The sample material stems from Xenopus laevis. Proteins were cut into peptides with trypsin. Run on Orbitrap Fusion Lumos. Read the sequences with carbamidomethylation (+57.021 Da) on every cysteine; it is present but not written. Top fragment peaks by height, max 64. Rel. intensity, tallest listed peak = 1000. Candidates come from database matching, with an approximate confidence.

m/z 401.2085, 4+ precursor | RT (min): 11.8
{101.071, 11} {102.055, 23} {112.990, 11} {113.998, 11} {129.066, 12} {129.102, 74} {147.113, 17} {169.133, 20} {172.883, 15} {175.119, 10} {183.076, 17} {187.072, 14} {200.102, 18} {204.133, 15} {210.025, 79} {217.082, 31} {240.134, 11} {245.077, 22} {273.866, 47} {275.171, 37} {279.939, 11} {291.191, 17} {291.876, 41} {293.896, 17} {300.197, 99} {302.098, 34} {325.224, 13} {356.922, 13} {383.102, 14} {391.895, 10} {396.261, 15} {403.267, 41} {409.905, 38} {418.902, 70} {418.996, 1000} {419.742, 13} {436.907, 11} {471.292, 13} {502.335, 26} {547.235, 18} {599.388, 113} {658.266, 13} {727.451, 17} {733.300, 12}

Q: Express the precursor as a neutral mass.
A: It is 1600.805 Da, since (m/z − 1.00728) × 4 gives that value.

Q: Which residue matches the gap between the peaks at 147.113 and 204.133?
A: The spacing of 57.020 matches glycine (G), whose residue mass is 57.021.

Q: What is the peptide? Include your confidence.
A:
- AQKDSTDEGAPVKAGK (confidence 0.99)

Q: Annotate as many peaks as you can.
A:
101.071 imm. Q
102.055 imm. E
129.102 y1-H2O
147.113 y1
183.076 b2-NH3
200.102 b2
204.133 y2
275.171 y3
300.197 y6++
403.267 y4
419.742 y9-H2O++
502.335 y5
599.388 y6
727.451 y8

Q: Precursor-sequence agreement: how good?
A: From the calculated m/z, 401.2087, an error of -0.5 ppm follows.

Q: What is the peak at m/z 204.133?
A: Peak m/z 204.133 -> y2: the last 2 residues (GK), charge 1+.

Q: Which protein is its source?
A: Protein B4 (b4, P15308), residues 251 to 266; number of other genes with the same peptide: 2.

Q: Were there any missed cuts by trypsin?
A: 2 in total, after K3 and K13.